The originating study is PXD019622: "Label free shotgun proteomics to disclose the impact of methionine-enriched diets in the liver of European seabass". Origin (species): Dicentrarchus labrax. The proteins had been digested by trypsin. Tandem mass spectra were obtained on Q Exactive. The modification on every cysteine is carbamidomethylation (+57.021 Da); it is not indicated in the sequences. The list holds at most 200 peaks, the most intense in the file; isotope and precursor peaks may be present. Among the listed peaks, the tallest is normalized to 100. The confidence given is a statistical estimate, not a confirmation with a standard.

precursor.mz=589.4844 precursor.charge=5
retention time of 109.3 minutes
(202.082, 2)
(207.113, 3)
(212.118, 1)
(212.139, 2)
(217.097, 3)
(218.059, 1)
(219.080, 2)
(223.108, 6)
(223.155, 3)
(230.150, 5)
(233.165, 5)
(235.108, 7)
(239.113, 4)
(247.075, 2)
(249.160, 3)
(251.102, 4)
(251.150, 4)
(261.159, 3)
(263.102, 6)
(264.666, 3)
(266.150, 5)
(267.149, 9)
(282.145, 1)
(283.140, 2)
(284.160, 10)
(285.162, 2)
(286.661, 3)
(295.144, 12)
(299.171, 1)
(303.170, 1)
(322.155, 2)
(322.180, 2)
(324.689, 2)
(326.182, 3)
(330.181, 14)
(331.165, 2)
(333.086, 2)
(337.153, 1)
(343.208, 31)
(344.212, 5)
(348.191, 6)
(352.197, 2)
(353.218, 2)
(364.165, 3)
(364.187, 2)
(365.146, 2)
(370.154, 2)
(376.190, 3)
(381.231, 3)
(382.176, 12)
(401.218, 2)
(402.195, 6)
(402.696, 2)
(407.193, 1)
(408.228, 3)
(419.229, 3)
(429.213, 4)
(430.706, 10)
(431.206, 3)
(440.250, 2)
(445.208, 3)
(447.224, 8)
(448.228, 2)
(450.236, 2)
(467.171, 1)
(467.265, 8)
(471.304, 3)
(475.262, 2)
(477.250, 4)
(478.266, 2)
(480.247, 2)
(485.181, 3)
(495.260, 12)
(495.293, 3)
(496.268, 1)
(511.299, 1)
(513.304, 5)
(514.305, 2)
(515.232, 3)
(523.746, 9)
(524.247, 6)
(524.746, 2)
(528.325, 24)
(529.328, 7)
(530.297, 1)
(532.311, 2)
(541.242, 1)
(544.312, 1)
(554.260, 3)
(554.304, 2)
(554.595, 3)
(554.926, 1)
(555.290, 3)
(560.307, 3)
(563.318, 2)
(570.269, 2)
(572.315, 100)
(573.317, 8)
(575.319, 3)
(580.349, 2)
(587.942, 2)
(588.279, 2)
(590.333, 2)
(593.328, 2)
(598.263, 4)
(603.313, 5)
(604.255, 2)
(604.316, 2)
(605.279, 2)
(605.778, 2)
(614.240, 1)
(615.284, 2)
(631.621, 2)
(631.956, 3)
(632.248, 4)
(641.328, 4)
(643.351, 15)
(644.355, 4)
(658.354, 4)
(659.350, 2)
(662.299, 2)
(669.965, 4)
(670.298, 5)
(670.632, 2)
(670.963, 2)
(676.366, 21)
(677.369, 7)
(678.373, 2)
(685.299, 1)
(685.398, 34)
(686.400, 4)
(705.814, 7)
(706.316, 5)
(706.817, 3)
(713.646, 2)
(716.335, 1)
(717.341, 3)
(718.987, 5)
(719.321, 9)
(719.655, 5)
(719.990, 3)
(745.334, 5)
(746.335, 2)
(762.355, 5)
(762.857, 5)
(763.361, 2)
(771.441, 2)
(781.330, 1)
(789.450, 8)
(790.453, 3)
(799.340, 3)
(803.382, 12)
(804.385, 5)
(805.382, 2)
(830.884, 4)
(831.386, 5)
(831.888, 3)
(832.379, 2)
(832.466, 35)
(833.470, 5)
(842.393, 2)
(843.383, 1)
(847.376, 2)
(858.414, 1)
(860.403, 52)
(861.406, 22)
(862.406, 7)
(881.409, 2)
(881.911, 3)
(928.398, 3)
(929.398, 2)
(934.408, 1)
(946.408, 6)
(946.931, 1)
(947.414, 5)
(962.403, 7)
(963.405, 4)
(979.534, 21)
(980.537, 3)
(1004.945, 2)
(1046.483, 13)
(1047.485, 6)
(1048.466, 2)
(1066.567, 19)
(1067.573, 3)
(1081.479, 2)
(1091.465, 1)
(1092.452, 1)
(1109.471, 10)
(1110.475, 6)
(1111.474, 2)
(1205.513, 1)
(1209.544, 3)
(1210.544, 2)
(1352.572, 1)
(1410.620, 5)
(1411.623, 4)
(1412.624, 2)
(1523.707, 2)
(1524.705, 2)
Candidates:
  TKPVSYLFDMTHLSNYWGCDGKPAR, 0.99
Modified residues: only the fixed ones | Chemical formula: C132H195N35O38S2 | Precursor error: +0.4 ppm | Share of listed intensity explained: 46% | Backbone bonds with an ion: 20 of 24
Annotated peaks: b2-H2O (212.139), b2 (230.150), y5++ (264.666), int PVS-H2O (266.150), int PVS (284.160), int PVS isotope (285.162), y6++ (322.180), y3-NH3 (326.182), int GCD (333.086), y3 (343.208), y3 isotope (344.212), int THL (352.197), int SYL (364.187), int SNY (365.146), int MTH (370.154), int LFD (376.190), y7++ (402.195), y7++ isotope (402.696), y8++ (430.706), y8++ isotope (431.206), int PVSY (447.224), int PVSY isotope (448.228), y4 (471.304), int DMTH (485.181), b5-H2O (495.293), y5-NH3 (511.299), b5 (513.304), b5 isotope (514.305), y9-NH3++ (515.232), y9++ (523.746), y22^5 (524.247), y5 (528.325), y5 isotope (529.328), y14+++ (554.260), y14+++ isotope (554.595), y14+++ 2nd isotope (554.926), int PVSYL (560.307), y10++ (605.279), y10++ isotope (605.778), y16+++ (631.621), y16+++ isotope (631.956), y6 (643.351), y6 isotope (644.355), b6-H2O (658.354), y11++ (662.299), y17+++ (669.965), y17+++ isotope (670.298), y17+++ 2nd isotope (670.632), y17+++ 3rd isotope (670.963), b6 (676.366), b6 isotope (677.369), b6 2nd isotope (678.373), y12++ (705.814), y12++ isotope (706.316), y12++ 2nd isotope (706.817), y18+++ (718.987), y18+++ isotope (719.321), y18+++ 2nd isotope (719.655), y18+++ 3rd isotope (719.990), y13++ (762.355), y13++ isotope (762.857), y13++ 2nd isotope (763.361), b7-H2O (771.441), b7 (789.450), b7 isotope (790.453), y7 (803.382), y7 isotope (804.385), y7 2nd isotope (805.382), y14++ (830.884), y14++ isotope (831.386), y14++ 2nd isotope (831.888), y8-H2O (842.393), y8-NH3 (843.383), y8 (860.403), y8 isotope (861.406), y8 2nd isotope (862.406), y15++ (881.409), y15++ isotope (881.911), y16++ (946.931), y9 (1046.483), y9 isotope (1047.485), y10 (1209.544), y10 isotope (1210.544), y12 (1410.620), y12 isotope (1411.623), y12 2nd isotope (1412.624), y13 (1523.707), y13 isotope (1524.705)